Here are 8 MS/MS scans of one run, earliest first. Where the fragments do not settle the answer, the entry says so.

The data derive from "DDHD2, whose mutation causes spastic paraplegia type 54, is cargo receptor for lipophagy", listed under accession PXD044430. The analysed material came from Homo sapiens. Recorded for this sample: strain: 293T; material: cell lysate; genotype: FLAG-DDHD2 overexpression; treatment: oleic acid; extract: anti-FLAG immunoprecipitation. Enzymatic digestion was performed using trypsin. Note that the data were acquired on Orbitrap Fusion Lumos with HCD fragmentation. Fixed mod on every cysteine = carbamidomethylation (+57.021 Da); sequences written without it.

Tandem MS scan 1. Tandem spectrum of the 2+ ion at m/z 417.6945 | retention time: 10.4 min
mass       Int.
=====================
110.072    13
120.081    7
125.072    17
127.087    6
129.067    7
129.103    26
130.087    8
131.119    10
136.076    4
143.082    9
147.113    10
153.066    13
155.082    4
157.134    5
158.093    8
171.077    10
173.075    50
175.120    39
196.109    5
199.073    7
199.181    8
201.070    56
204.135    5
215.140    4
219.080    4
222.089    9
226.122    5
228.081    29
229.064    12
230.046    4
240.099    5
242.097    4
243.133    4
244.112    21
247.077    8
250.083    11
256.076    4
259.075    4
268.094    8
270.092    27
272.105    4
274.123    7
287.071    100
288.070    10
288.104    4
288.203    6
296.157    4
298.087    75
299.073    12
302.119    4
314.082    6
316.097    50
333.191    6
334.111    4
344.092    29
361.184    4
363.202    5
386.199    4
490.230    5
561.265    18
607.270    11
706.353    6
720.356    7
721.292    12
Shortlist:
1. LCAEADR: moderate
Annotated peaks: y1+ (175.12), y3+ (361.18), y4+ (490.23), y5+ (561.27), y6+ (721.29), b2+ (274.12), y1-NH3+ (158.09)

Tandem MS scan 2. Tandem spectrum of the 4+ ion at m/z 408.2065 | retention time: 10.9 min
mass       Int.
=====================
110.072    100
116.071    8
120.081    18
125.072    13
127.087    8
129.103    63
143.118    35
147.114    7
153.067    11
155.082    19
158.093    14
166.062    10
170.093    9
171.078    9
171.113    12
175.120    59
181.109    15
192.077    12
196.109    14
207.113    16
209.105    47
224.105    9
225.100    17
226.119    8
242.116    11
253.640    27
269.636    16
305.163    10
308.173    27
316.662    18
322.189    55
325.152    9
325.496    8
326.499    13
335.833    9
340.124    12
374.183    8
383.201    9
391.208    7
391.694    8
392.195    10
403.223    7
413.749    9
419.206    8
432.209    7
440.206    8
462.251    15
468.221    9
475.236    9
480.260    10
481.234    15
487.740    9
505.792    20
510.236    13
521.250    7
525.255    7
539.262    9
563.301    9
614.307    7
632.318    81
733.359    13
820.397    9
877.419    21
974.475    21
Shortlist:
1. VAHSDKPGSTSTAS(-18.01)FR: very weak
Annotated peaks: y1+ (175.12), y2+ (322.19), y3+ (391.21), y3++ (196.11), y4+ (462.25), y5+ (563.30), b2+ (171.11), b3+ (308.17), b5+ (510.24), y1-NH3+ (158.09), y2-NH3+ (305.16), y3-NH3+ (374.18), y6-H2O+ (632.32), y6-H2O++ (316.66), y7-H2O+ (733.36), y8-H2O+ (820.40), y9-H2O+ (877.42), y10-H2O+ (974.48), y10-H2O++ (487.74), b11-H2O++ (525.26), a2+ (143.12), int. PG-CO (127.09), int. PG (155.08), int. AH-CO (181.11), int. AH (209.11), int. PGS-H2O (224.11), int. HS (225.10), int. PGS (242.12), int. HSD (340.12), int. HSDK (468.22), immonium H (110.07), immonium F (120.08)

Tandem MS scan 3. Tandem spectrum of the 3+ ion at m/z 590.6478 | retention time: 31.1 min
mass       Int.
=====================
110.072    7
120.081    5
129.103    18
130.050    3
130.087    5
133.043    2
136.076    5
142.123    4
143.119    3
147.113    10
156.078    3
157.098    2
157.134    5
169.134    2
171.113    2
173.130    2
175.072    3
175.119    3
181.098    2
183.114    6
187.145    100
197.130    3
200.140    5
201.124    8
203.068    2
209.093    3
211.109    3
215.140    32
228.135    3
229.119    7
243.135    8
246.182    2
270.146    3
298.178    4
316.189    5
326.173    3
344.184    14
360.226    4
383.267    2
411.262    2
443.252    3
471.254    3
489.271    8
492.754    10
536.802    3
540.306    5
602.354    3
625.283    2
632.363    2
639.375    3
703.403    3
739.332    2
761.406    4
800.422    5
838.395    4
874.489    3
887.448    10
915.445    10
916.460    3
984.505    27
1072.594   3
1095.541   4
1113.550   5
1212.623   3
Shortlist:
1. TITLEVEPSD(-18.01)TIENVK: moderate
2. TITLEVEPS(-18.01)DTIENVK: very weak
Annotated peaks, taking the likeliest candidate: y1+ (147.11), y2+ (246.18), y3+ (360.23), y4+ (489.27), y5+ (602.35), y6+ (703.40), y7+ (800.42), y8+ (887.45), y9+ (984.51), y9++ (492.75), y10+ (1113.55), y11+ (1212.62), b2+ (215.14), b3+ (316.19), y1-H2O+ (129.10), y1-NH3+ (130.09), y4-H2O+ (471.25), y10-H2O+ (1095.54), b2-H2O+ (197.13), b3-H2O+ (298.18), b4-H2O+ (411.26), b5-H2O+ (540.31), b6-H2O+ (639.38), a2+ (187.15), int. EV-CO (201.12), int. EV-H2O (211.11), int. EV (229.12), int. LE (243.14), int. VEP (326.17), int. TLE (344.18), int. TLEV (443.25), int. PSD(-18.01)TIE (625.28)

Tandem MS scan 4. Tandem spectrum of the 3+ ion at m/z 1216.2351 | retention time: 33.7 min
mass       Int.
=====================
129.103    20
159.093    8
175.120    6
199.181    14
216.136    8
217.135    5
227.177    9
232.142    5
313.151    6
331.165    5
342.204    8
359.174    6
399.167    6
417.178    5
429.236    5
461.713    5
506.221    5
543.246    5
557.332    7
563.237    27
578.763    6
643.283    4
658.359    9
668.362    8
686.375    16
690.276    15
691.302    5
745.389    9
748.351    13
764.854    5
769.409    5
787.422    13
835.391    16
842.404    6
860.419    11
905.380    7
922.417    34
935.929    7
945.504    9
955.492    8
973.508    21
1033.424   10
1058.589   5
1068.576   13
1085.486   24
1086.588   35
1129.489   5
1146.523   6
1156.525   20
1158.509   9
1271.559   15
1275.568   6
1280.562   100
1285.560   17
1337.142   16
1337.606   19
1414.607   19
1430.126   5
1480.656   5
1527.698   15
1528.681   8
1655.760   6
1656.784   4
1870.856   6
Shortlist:
1. IIDSKETWIPFNSEDSQQLEEAYSSGKGCNGR picked at isotope +1: very strong
Annotated peaks: y1+ (175.12), y2+ (232.14), y4+ (506.22), y5+ (563.24), y7+ (748.35), y8+ (835.39), y9+ (922.42), y9++ (461.71), y10+ (1085.49), y10++ (543.25), y11+ (1156.53), y11++ (578.76), y12+ (1285.56), y12++ (643.28), y13+ (1414.61), y14+ (1527.70), y15+ (1655.76), y17+ (1870.86), y17++ (935.93), y21++ (1158.51), y23++ (1280.56), y25++ (1430.13), y26++ (1480.66), b2+ (227.18), b3+ (342.20), b4+ (429.24), b5+ (557.33), b6+ (686.38), b7+ (787.42), b8+ (973.51), b9+ (1086.59), y9-NH3+ (905.38), y23-H2O++ (1271.56), b6-H2O+ (668.36), b7-H2O+ (769.41), b8-H2O+ (955.49), b9-H2O+ (1068.58), a2+ (199.18), a8+ (945.50), a9+ (1058.59), int. SK (216.14), int. DSK-H2O (313.15), int. DSK (331.17), int. PFN (359.17), int. ETW-H2O (399.17), int. ETW (417.18), int. PFNSED (690.28), immonium W (159.09)

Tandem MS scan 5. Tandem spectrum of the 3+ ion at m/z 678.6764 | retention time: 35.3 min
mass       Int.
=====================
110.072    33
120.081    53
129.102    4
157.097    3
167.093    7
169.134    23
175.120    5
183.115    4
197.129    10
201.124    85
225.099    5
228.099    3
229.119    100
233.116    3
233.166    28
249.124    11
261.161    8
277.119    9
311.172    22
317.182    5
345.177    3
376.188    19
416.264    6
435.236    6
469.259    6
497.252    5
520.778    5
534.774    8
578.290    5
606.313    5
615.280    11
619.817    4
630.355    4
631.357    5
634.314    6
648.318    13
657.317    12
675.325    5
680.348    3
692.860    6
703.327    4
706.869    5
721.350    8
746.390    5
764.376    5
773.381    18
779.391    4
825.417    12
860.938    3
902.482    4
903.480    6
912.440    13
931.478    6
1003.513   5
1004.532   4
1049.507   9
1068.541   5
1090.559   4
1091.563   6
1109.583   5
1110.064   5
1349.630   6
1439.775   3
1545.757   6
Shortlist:
1. VEFLPVNWHSPLHSTGVD: very strong
Annotated peaks: y2+ (233.12), y6+ (615.28), y8+ (825.42), y9+ (912.44), y10+ (1049.51), y12+ (1349.63), y12++ (675.33), y14+ (1545.76), y14++ (773.38), b2+ (229.12), b3+ (376.19), y14-H2O++ (764.38), a2+ (201.12), int. GV-CO (129.10), int. GV (157.10), int. PV-CO (169.13), int. PV (197.13), int. HS (225.10), int. FL-CO (233.17), int. EF-CO (249.12), int. FL (261.16), int. EF (277.12), int. PVN (311.17), int. STGV (345.18), int. HSPL (435.24), int. PVNW (497.25), int. PVNWH (634.31), int. PVNWHS (721.35), immonium H (110.07), immonium F (120.08)

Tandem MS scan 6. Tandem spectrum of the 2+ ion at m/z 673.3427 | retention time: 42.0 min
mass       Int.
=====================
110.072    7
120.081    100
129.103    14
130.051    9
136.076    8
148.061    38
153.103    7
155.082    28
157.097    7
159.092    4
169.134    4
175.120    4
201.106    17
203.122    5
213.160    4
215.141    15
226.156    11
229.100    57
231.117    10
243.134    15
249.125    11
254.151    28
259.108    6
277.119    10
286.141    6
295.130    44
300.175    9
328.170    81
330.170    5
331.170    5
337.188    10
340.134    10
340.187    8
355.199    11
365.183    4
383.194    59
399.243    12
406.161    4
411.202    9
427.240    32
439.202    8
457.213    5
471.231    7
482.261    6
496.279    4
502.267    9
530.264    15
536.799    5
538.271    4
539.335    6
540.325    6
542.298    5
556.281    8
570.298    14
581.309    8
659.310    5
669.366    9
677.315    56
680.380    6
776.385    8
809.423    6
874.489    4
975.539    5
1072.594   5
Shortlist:
1. IEPMVVPGVEFE: very strong
Annotated peaks: y1+ (148.06), y2+ (295.13), y6+ (677.32), y7+ (776.39), b2+ (243.13), b3+ (340.19), b4+ (471.23), b5+ (570.30), b6+ (669.37), y1-H2O+ (130.05), y2-H2O+ (277.12), y3-H2O+ (406.16), y6-H2O+ (659.31), a2+ (215.14), a5+ (542.30), int. VPG (254.15), int. GVE (286.14), int. PMV (328.17), int. PGVE (383.19), int. PMVV (427.24), int. EPMV (457.21), int. PGVEF (530.26), int. PMVVPG (581.31), immonium F (120.08)

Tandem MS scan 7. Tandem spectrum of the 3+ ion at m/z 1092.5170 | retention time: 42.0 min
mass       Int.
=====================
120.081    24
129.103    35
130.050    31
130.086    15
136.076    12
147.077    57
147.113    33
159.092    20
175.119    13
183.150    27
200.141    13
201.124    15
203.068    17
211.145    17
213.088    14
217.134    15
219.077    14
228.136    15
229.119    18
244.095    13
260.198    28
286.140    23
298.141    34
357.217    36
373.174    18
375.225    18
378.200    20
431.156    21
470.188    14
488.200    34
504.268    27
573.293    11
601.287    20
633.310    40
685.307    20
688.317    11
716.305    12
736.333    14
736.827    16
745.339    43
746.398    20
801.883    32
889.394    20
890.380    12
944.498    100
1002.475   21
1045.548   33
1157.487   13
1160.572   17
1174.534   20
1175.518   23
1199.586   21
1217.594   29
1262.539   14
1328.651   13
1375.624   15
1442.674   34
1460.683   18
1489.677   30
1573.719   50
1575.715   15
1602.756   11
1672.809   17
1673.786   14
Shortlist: unidentified

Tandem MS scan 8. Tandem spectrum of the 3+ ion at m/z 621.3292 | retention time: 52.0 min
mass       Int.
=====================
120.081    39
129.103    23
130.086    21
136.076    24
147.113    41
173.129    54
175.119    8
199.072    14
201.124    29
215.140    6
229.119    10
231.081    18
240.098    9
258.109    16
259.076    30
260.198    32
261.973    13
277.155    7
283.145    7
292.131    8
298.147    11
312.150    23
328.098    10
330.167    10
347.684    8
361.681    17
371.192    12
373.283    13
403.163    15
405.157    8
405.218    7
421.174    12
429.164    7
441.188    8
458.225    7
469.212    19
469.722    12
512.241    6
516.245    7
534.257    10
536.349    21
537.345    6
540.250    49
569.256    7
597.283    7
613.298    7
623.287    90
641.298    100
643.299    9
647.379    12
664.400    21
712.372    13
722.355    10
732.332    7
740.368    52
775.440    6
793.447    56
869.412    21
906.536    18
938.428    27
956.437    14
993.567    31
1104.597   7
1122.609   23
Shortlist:
1. M(+15.99)E(-18.01)PLATVESLEQYLLK: strong
Annotated peaks: y1+ (147.11), y2+ (260.20), y3+ (373.28), y4+ (536.35), y5+ (664.40), y6+ (793.45), y7+ (906.54), y8+ (993.57), y9+ (1122.61), b2+ (259.08), b4+ (469.21), b5+ (540.25), b6+ (641.30), b7+ (740.37), b8+ (869.41), b9+ (956.44), y1-H2O+ (129.10), y1-NH3+ (130.09), y5-NH3+ (647.38), y6-H2O+ (775.44), y9-H2O+ (1104.60), b3-CH4SO+ (292.13), b4-CH4SO+ (405.22), b6-H2O+ (623.29), b7-H2O+ (722.36), b9-H2O+ (938.43), a2+ (231.08), a7+ (712.37), int. TV-CO (173.13), int. TV (201.12), int. VE (229.12), int. EQ-H2O (240.10), int. EQ (258.11), int. YL (277.16), int. TVE (330.17), int. LEQ (371.19), int. EQY-H2O (403.16), int. EQY (421.17), int. SLEQ (458.23), int. LEQY (534.26), immonium Y (136.08)